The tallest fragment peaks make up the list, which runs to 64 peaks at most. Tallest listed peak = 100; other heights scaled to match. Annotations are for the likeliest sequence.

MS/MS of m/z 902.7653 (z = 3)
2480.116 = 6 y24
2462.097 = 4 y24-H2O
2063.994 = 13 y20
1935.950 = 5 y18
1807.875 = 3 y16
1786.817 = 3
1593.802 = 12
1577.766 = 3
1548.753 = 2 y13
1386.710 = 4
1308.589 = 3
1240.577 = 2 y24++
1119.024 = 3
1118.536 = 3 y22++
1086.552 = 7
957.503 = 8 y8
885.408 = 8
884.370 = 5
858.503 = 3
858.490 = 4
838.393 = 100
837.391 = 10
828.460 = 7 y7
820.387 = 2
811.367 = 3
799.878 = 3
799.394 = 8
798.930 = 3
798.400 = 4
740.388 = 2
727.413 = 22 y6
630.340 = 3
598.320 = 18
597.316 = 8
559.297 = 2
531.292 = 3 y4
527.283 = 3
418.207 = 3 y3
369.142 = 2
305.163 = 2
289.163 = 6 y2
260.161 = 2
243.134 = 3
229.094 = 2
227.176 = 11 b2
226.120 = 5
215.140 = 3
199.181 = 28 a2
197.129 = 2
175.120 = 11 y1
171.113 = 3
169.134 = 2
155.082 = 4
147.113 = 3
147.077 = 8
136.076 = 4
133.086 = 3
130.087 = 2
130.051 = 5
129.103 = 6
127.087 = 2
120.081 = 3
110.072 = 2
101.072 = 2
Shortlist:
1. IIEDGDGAGAGTTVNNLEETPVIENR, carrying a sodium ion in place of a proton (+21.982 Da) at an undetermined site: 0.90
Taxon: Homo sapiens | Precursor neutral mass: 2705.274 Da

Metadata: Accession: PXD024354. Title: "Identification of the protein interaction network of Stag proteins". Species: Homo sapiens. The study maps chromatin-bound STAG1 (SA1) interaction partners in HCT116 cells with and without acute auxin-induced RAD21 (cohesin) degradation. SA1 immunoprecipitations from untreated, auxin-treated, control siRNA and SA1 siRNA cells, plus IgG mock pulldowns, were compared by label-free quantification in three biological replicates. Protease: trypsin. Tandem mass spectra were obtained on Q Exactive. The peak lists were processed by MaxQuant, which moves fragments of known charge to their 1+ m/z.